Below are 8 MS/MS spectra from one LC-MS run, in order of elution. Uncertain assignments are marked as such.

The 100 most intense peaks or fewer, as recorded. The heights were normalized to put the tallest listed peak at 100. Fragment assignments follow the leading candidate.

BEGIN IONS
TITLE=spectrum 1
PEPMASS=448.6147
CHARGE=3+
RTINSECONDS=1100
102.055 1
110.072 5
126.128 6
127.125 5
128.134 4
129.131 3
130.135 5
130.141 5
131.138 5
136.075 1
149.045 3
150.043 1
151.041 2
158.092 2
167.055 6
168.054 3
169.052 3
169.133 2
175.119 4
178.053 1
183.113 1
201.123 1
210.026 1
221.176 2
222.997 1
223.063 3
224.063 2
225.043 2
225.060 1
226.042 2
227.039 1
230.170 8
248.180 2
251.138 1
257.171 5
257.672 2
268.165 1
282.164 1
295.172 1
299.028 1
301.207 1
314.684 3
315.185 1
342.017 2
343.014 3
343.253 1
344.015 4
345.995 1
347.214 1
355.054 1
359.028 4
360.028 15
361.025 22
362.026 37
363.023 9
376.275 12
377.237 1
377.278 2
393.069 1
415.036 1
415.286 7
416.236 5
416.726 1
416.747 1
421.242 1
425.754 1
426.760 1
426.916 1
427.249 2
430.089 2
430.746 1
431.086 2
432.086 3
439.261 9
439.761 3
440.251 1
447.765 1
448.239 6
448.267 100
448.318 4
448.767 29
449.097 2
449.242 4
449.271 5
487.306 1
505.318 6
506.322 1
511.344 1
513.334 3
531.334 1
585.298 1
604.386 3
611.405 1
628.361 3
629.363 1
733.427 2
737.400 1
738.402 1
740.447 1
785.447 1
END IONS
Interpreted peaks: 376.275 [y(1) +K[TMT6plex]] | 505.318 [y(2) +E] | 604.386 [y(3) +V] | 733.427 [y(4) +E] | 416.747 [y(5)^2 +V] | 415.286 [b(2) +K[TMT6plex]G] | 611.405 [b(4) +PV] | 740.447 [b(5) +E] | 487.306 [y(2)-18] | 102.055 [immonium E] | 230.170 [tag ion] | 126.128 [reporter ion] | 127.125 [reporter ion] | 128.134 [reporter ion] | 129.131 [reporter ion] | 130.135 [reporter ion] | 130.141 [reporter ion] | 131.138 [reporter ion] | 377.278 [y(1) 13C] | 506.322 [y(2) 13C]
Likeliest peptide: K[TMT6plex]GPVEVEK[TMT6plex] (0.85); else something else (0.15)
Chemical formula: C55[13C]8H108N12[15N]2O17
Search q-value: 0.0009
From protein: GAF domain-containing protein (DQK91_11215, A0A6P1ZK94)
Species: Oceanidesulfovibrio marinus

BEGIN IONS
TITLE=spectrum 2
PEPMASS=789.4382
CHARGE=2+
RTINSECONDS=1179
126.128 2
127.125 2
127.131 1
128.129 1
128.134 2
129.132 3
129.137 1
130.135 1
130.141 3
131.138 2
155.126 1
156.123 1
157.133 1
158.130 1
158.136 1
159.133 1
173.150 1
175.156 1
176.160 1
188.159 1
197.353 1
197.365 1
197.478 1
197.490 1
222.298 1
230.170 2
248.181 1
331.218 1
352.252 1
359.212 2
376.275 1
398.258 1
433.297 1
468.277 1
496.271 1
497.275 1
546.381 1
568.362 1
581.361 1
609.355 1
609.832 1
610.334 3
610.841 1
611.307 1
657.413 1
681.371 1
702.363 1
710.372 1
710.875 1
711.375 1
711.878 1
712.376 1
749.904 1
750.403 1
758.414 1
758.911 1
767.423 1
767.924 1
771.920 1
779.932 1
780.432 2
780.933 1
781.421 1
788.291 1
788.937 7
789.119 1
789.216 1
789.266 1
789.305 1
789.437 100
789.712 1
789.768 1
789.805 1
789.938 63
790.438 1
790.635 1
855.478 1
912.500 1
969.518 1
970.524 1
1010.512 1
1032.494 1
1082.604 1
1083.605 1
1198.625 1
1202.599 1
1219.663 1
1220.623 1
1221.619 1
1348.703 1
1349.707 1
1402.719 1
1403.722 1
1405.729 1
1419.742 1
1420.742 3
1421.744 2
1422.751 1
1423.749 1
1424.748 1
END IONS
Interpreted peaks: 376.275 [y(1) +K[TMT6plex]] | 433.297 [y(2) +G] | 546.381 [y(3) +L] | 855.478 [y(6) +GTE[Cation:Na]] | 912.500 [y(7) +G] | 969.518 [y(8) +G] | 1082.604 [y(9) +I] | 1219.663 [y(10) +H] | 610.334 [y(10)^2] | 359.212 [b(1) +[TMT6plex]-E] | 496.271 [b(2) +H] | 609.355 [b(3) +I] | 1032.494 [b(8)] | 1202.599 [b(10) +LG] | 781.421 [y(5)-17] | 331.218 [a(1)] | 468.277 [a(2)] | 581.361 [a(3)] | 789.437 [p^2] | 230.170 [tag ion] | 126.128 [reporter ion] | 127.125 [reporter ion] | 127.131 [reporter ion] | 128.129 [reporter ion] | 128.134 [reporter ion] | 129.132 [reporter ion] | 129.137 [reporter ion] | 130.135 [reporter ion] | 130.141 [reporter ion] | 131.138 [reporter ion] | 497.275 [b(2) 13C] | 610.841 [y(10)^2 13C] | 970.524 [y(8) 13C] | 1083.605 [y(9) 13C]
Likeliest peptide: [TMT6plex]-EHIGGGTELGK[TMT6plex] + a sodium ion in place of a proton (+21.982 Da) (site open) (0.90)
From protein: Adenylate kinase (adk, A0A6P1ZIH6)
Species: Oceanidesulfovibrio marinus

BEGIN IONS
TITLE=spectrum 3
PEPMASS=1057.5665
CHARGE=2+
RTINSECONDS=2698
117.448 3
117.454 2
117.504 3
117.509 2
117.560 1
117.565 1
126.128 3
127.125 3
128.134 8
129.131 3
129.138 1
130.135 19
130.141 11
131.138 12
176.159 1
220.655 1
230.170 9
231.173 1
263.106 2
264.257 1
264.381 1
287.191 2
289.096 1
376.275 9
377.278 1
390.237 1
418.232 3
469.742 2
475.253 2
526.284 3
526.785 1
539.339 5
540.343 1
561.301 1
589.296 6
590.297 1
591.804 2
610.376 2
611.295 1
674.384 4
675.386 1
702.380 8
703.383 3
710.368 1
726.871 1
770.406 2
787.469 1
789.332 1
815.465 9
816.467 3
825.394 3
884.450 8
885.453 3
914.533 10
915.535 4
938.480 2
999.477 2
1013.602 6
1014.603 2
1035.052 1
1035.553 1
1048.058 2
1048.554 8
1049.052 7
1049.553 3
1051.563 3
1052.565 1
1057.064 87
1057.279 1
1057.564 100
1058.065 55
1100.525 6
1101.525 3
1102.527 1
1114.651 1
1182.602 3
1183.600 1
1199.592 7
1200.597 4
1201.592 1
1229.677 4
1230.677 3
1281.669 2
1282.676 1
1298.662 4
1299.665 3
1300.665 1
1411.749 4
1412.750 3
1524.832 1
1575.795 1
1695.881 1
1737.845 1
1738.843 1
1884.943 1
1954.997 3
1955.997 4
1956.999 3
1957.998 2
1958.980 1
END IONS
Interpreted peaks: 376.275 [y(1) +K[TMT6plex]] | 539.339 [y(2) +Y] | 610.376 [y(3) +A] | 770.406 [y(4) +C[Carbamidomethyl]] | 884.450 [y(5) +N] | 999.477 [y(6) +D] | 1100.525 [y(7) +T] | 1199.592 [y(8) +V] | 1298.662 [y(9) +V] | 1411.749 [y(10) +L] | 1524.832 [y(11) +I] | 1695.881 [y(13) +GN] | 287.191 [b(1) +[TMT6plex]-G] | 418.232 [b(2) +M] | 475.253 [b(3) +G] | 589.296 [b(4) +N] | 702.380 [b(5) +I] | 815.465 [b(6) +L] | 914.533 [b(7) +V] | 1013.602 [b(8) +V] | 1114.651 [b(9) +T] | 1229.677 [b(10) +D] | 1737.845 [b(14)] | 390.237 [a(2)] | 561.301 [a(4)] | 674.384 [a(5)] | 787.469 [a(6)] | 1048.058 [p-18^2] | 1048.554 [p-17^2] | 1057.064 [p^2] | 230.170 [tag ion] | 126.128 [reporter ion] | 127.125 [reporter ion] | 128.134 [reporter ion] | 129.131 [reporter ion] | 129.138 [reporter ion] | 130.135 [reporter ion] | 130.141 [reporter ion] | 131.138 [reporter ion] | 231.173 [tag ion 13C] | 377.278 [y(1) 13C] | 540.343 [y(2) 13C] | 590.297 [b(4) 13C] | 675.386 [a(5) 13C] | 703.383 [b(5) 13C] | 816.467 [b(6) 13C] | 885.453 [y(5) 13C] | 915.535 [b(7) 13C] | 1014.603 [b(8) 13C] | 1049.052 [p-17^2 13C] | 1049.553 [p-17^2 13C2] | 1057.564 [p^2 13C] | 1058.065 [p^2 13C2] | 1101.525 [y(7) 13C] | 1102.527 [y(7) 13C2] | 1200.597 [y(8) 13C] | 1201.592 [y(8) 13C2] | 1230.677 [b(10) 13C] | 1299.665 [y(9) 13C] | 1300.665 [y(9) 13C2] | 1412.750 [y(10) 13C] | 1738.843 [b(14) 13C]
Likeliest peptide: [TMT6plex]-GMGNILVVTDNC[Carbamidomethyl]AYK[TMT6plex] as its M+1 isotope (0.99)
Chemical formula: C86[13C]8H155N21[15N]2O27S2
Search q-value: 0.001
From protein: Alcohol dehydrogenase (DQK91_04400, A0A6P1ZLB7)
Species: Oceanidesulfovibrio marinus

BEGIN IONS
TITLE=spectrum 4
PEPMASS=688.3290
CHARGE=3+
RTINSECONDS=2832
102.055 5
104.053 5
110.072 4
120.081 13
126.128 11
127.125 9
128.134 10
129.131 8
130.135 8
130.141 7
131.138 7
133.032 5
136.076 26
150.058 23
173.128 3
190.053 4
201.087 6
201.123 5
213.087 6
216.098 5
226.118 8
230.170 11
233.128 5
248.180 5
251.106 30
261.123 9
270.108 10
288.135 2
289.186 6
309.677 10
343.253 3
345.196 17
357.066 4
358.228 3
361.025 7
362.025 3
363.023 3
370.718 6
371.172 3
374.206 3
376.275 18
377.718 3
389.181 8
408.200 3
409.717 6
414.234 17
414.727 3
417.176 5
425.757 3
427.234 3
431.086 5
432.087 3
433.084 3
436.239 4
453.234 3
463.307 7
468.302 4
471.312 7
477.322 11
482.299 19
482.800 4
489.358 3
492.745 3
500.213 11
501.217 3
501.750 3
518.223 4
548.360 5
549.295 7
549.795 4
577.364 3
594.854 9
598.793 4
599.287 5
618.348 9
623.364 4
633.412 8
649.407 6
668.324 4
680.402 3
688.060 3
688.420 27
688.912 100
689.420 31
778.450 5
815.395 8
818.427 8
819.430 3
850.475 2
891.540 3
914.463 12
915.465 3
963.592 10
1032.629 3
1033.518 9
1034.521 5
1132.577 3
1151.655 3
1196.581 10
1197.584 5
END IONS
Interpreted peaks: 150.058 [y(1) +M] | 251.106 [y(2) +T] | 358.228 [b(1) +[TMT6plex]-Q] | 471.312 [b(2) +L] | 618.348 [b(3) +M[Oxidation]] | 818.427 [b(5) +AE] | 1033.518 [b(7) +SQ] | 1196.581 [b(8) +Y] | 1132.577 [b(8)-64] | 270.108 [PDG internal] | 389.181 [QYP internal] | 417.176 [PDGF internal] | 518.223 [PDGFT internal] | 102.055 [immonium E] | 104.053 [immonium M] | 120.081 [immonium F] | 136.076 [immonium Y] | 230.170 [tag ion] | 126.128 [reporter ion] | 127.125 [reporter ion] | 128.134 [reporter ion] | 129.131 [reporter ion] | 130.135 [reporter ion] | 130.141 [reporter ion] | 131.138 [reporter ion] | 819.430 [b(5) 13C] | 1034.521 [b(7) 13C] | 1197.584 [b(8) 13C]
Likeliest peptide: [TMT6plex]-QLM[Oxidation]AESQYPDGFTVTM (0.99)
Chemical formula: C87[13C]4H140N19[15N]O30S2
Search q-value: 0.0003
From protein: ABC transporter substrate-binding protein (DQK91_19555, A0A6P1ZEQ2)
Species: Oceanidesulfovibrio marinus

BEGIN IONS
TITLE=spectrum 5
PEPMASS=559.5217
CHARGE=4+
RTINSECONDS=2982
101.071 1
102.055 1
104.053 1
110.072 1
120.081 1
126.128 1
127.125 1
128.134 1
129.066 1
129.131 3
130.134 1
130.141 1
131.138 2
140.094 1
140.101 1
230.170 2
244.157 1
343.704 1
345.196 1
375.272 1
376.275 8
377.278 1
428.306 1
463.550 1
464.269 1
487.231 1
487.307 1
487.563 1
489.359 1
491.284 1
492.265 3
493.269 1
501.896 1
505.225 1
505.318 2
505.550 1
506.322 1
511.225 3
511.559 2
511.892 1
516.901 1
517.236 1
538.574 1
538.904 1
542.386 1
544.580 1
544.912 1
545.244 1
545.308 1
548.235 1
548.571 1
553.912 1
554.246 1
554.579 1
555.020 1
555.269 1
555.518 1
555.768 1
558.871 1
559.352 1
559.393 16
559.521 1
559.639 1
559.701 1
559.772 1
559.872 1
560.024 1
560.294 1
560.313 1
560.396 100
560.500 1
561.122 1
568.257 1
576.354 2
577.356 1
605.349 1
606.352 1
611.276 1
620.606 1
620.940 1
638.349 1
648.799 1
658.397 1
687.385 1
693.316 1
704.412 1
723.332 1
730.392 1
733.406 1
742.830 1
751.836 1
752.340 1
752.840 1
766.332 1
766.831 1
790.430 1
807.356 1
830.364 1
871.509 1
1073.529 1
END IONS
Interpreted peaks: 376.275 [y(1) +K[TMT6plex]] | 505.318 [y(2) +E] | 576.354 [y(3) +A] | 704.412 [y(4) +Q] | 723.332 [y(10)^2] | 751.836 [y(11)^2 +G] | 345.196 [b(1) +[TMT6plex]-D] | 492.265 [b(2) +F] | 605.349 [b(3) +L] | 733.406 [b(4) +Q] | 790.430 [b(5) +G] | 487.307 [y(2)-18] | 244.157 [y(2)-18^2] | 687.385 [y(4)-17] | 343.704 [y(4)-18^2] | 648.799 [y(9)-18^2] | 742.830 [y(11)-18^2] | 807.356 [y(12)-17^2] | 464.269 [a(2)] | 555.020 [p-18^4] | 555.269 [p-17^4] | 559.521 [p^4] | 101.071 [immonium Q] | 102.055 [immonium E] | 104.053 [immonium M] | 120.081 [immonium F] | 230.170 [tag ion] | 126.128 [reporter ion] | 127.125 [reporter ion] | 128.134 [reporter ion] | 129.131 [reporter ion] | 130.134 [reporter ion] | 130.141 [reporter ion] | 131.138 [reporter ion] | 377.278 [y(1) 13C] | 493.269 [b(2) 13C] | 506.322 [y(2) 13C] | 555.518 [p-17^4 13C] | 555.768 [p-17^4 13C2] | 559.772 [p^4 13C] | 560.024 [p^4 13C2] | 577.356 [y(3) 13C] | 606.352 [b(3) 13C] | 752.340 [y(11)^2 13C] | 752.840 [y(11)^2 13C2]
Likeliest peptide: [TMT6plex]-DFLQGMEQSLDQAEK[TMT6plex] and a calcium ion in place of two protons (+37.947 Da), position not fixed by the fragments (0.90)
From protein: Uncharacterized protein (DQK91_14095, A0A6P1ZE46)
Species: Oceanidesulfovibrio marinus

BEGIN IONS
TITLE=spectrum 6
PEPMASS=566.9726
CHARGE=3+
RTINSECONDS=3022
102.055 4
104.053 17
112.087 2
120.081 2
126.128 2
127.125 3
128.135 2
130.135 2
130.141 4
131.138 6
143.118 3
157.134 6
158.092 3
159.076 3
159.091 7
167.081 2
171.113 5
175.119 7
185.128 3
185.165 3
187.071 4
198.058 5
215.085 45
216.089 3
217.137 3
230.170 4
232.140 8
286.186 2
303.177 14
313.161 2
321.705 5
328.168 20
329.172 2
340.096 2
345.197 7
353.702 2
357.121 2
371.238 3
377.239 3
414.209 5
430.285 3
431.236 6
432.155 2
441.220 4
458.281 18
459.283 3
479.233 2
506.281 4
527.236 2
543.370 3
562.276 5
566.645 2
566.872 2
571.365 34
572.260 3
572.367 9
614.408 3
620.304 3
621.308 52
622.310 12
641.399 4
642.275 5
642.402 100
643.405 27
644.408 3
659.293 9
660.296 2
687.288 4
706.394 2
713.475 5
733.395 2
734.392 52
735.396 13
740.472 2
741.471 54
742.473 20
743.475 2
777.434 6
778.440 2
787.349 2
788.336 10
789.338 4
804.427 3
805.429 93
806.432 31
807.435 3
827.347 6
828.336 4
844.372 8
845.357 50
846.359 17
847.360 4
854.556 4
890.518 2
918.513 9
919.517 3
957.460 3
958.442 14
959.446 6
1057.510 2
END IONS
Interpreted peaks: 175.119 [y(1) +R] | 232.140 [y(2) +G] | 303.177 [y(3) +A] | 431.236 [y(4) +Q] | 562.276 [y(5) +M] | 659.293 [y(6) +N[Ammonia-loss]] | 788.336 [y(7) +E] | 845.357 [y(8) +G] | 958.442 [y(9) +L] | 1057.510 [y(10) +V] | 345.197 [b(1) +[TMT6plex]-D] | 458.281 [b(2) +L] | 571.365 [b(3) +I] | 642.402 [b(4) +A] | 741.471 [b(5) +V] | 854.556 [b(6) +L] | 158.092 [y(1)-17] | 414.209 [y(4)-17] | 827.347 [y(8)-18] | 828.336 [y(8)-17] | 430.285 [a(2)] | 543.370 [a(3)] | 614.408 [a(4)] | 713.475 [a(5)] | 143.118 [AV-28 internal] | 157.134 [IA-28 internal] | 159.076 [GE-28 internal] | 171.113 [AV internal] | 185.128 [IA internal] | 187.071 [GE internal] | 357.121 [N[Ammonia-loss]MQ internal] | 102.055 [immonium E] | 104.053 [immonium M] | 112.087 [immonium R-17] | 230.170 [tag ion] | 126.128 [reporter ion] | 127.125 [reporter ion] | 128.135 [reporter ion] | 130.135 [reporter ion] | 130.141 [reporter ion] | 131.138 [reporter ion] | 459.283 [b(2) 13C] | 572.367 [b(3) 13C] | 643.405 [b(4) 13C] | 644.408 [b(4) 13C2] | 660.296 [y(6) 13C] | 742.473 [b(5) 13C] | 743.475 [b(5) 13C2] | 789.338 [y(7) 13C] | 846.359 [y(8) 13C] | 847.360 [y(8) 13C2] | 959.446 [y(9) 13C]
Likeliest peptide: [TMT6plex]-DLIAVLGEN[Ammonia-loss]MQAGR (0.75); else something else (0.25)

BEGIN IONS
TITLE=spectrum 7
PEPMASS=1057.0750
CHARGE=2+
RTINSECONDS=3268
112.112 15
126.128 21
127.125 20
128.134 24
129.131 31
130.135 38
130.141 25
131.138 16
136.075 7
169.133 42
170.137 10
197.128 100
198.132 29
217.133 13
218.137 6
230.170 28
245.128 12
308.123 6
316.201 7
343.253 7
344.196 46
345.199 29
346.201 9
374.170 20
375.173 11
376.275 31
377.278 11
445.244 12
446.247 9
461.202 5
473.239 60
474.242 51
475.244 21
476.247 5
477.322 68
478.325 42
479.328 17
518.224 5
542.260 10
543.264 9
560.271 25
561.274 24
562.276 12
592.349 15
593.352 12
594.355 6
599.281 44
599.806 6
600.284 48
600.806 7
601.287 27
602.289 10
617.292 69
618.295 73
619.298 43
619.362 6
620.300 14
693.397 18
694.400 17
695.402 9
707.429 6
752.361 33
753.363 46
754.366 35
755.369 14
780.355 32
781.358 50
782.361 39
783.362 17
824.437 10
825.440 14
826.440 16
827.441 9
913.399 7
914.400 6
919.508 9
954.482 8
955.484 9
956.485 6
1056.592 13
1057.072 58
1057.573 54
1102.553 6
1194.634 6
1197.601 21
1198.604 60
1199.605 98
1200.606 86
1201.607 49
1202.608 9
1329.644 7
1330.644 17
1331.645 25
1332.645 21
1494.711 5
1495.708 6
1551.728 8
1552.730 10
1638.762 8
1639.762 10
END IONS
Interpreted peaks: 376.275 [y(1) +K[TMT6plex]] | 707.429 [y(3) +W[Dioxidation]L] | 919.508 [y(5) +PD] | 343.253 [b(1) +[TMT6plex]-L] | 619.362 [b(3) +FE] | 1194.634 [b(8)] | 1057.072 [p^2] | 136.075 [immonium Y] | 230.170 [tag ion] | 126.128 [reporter ion] | 127.125 [reporter ion] | 128.134 [reporter ion] | 129.131 [reporter ion] | 130.135 [reporter ion] | 130.141 [reporter ion] | 131.138 [reporter ion] | 377.278 [y(1) 13C] | 1057.573 [p^2 13C]
Likeliest peptide: [TMT6plex]-LFEQYGLNPDW[Dioxidation]LK[TMT6plex] (0.40); else something else (0.60)

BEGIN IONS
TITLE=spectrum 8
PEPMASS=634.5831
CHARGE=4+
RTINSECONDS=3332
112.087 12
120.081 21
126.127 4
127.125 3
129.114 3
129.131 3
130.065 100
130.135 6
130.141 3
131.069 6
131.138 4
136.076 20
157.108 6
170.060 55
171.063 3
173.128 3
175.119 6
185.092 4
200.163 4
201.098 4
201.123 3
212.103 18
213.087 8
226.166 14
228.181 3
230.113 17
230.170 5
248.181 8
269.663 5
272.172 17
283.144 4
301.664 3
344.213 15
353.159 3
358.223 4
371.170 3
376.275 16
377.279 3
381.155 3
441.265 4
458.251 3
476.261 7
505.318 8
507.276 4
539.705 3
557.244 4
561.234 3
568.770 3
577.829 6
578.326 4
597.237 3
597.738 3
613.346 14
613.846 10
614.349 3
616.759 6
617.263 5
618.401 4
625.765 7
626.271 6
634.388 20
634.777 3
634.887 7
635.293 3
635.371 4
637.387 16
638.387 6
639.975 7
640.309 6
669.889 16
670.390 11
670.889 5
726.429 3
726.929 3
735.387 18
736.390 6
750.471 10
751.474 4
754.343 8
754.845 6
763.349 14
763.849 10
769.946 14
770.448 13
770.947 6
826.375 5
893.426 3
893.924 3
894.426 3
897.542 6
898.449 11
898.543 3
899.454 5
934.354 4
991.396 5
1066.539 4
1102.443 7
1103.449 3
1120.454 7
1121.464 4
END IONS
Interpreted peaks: 376.275 [y(1) +K[TMT6plex]] | 505.318 [y(2) +E] | 618.401 [y(3) +L] | 763.349 [y(11)^2] | 893.426 [y(13)^2 +FI] | 344.213 [b(1) +[TMT6plex]-N] | 441.265 [b(2) +P] | 637.387 [b(4) +PV] | 750.471 [b(5) +I] | 897.542 [b(6) +F] | 754.343 [y(11)-18^2] | 120.081 [immonium F] | 230.170 [tag ion] | 126.127 [reporter ion] | 127.125 [reporter ion] | 129.131 [reporter ion] | 130.135 [reporter ion] | 130.141 [reporter ion] | 131.138 [reporter ion] | 377.279 [y(1) 13C] | 638.387 [b(4) 13C] | 751.474 [b(5) 13C] | 754.845 [y(11)-18^2 13C] | 763.849 [y(11)^2 13C] | 893.924 [y(13)^2 13C] | 894.426 [y(13)^2 13C2] | 898.543 [b(6) 13C]
Likeliest peptide: [TMT6plex]-NPPVIFIPNLDGEEDLEK[TMT6plex] + a calcium ion in place of two protons (+37.947 Da) (site open) (0.90)

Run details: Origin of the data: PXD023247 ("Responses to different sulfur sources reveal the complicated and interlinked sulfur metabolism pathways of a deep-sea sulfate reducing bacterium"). Sample: Oceanidesulfovibrio marinus. Recorded for this sample: run type: fraction series; strain: CS1; material: cells. Proteins were cut into peptides with trypsin. Precursors were fragmented using HCD; instrument: Q Exactive Plus.